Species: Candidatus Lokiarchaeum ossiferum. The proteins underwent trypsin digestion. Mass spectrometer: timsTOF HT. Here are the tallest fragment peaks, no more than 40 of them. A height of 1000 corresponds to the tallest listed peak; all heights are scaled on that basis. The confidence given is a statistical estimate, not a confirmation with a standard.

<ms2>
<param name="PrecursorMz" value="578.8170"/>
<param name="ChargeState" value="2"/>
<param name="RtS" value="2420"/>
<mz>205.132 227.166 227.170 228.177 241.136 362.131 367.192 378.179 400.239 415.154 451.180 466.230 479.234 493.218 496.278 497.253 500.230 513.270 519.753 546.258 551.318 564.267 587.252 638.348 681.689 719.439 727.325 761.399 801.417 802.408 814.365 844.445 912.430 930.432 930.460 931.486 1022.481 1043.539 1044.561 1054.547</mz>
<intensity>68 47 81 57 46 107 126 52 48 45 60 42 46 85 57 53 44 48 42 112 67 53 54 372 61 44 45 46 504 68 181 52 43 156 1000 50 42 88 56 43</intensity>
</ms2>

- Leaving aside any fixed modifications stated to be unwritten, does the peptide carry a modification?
  No, none to report.

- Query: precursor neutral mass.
  Applying (m/z − 1.00728) × 2 yields 1155.619 Da.

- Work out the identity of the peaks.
  367.192 is y3 | 551.318 is y5 | 638.348 is y6 | 801.417 is y7 | 930.460 is y8 | 1043.539 is y9 | 912.430 is y8-H2O | 513.270 is y9-H2O++ | 451.180 is internal-EYSA

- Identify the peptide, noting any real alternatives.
  LLEYSAIYGK, high

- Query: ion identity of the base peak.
  m/z 930.460 = y8; the last 8 residues (EYSAIYGK), charge 1+.

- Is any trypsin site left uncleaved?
  Count: 0.

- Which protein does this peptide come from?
  GDP-L-fucose synthase (NEF87_004310, A0ABY6HWX0), residues 112 to 121.